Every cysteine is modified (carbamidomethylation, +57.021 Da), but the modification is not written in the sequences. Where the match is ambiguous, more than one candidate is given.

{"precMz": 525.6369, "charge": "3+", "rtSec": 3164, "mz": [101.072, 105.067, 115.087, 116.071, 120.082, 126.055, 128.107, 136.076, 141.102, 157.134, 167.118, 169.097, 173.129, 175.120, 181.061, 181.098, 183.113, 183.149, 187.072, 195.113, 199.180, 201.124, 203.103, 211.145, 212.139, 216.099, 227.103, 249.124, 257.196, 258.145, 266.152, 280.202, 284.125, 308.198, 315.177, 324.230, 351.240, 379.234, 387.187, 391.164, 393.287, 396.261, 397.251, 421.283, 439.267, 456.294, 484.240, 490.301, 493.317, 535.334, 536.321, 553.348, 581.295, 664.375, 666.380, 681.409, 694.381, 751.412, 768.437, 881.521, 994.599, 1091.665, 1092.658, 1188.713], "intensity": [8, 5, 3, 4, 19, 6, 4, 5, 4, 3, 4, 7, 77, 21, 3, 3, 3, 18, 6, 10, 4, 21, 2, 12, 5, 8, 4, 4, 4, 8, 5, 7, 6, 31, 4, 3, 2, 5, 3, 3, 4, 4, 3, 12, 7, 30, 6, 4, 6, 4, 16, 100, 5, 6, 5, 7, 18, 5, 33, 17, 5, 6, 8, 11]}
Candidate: SLGEPPIISQPPAIR, confident, 99%
Monoisotopic mass: 1573.8828 Da | Share of listed intensity explained: 82% | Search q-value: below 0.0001 | Protein: Aldehyde oxidase/xanthine dehydrogenase a/b hammerhead domain-containing protein (HMPREF9195_01260, A0AA87TGM8) | Neutral mass: 1573.889 Da
Assignments: 101.072 = imm. Q, 141.102 = internal-PA-CO, 167.118 = internal-PP-CO, 169.097 = internal-PA, 173.129 = a2, 175.120 = y1, 183.113 = b2-H2O, 183.149 = internal-PI-CO, 187.072 = internal-GE, 195.113 = internal-PP, 201.124 = b2, 211.145 = internal-PI, 216.099 = internal-SQ, 227.103 = internal-EP, 258.145 = b3, 266.152 = internal-PPA, 284.125 = internal-GEP, 308.198 = internal-PPI, 324.230 = internal-PII, 379.234 = internal-PPAI, 387.187 = b4, 421.283 = internal-PPII, 439.267 = y4-NH3, 456.294 = y4, 484.240 = b5, 536.321 = y5-NH3, 553.348 = y5, 581.295 = b6, 664.375 = y6-NH3, 666.380 = a7, 681.409 = y6, 694.381 = b7, 751.412 = y7-NH3, 768.437 = y7, 881.521 = y8, 994.599 = y9, 1091.665 = y10, 1188.713 = y11

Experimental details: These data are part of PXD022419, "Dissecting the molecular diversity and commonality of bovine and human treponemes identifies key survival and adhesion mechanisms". Conditions of this sample: material: cell pellet. Peptides were generated by digestion with trypsin. Tandem mass spectra were obtained on Q Exactive.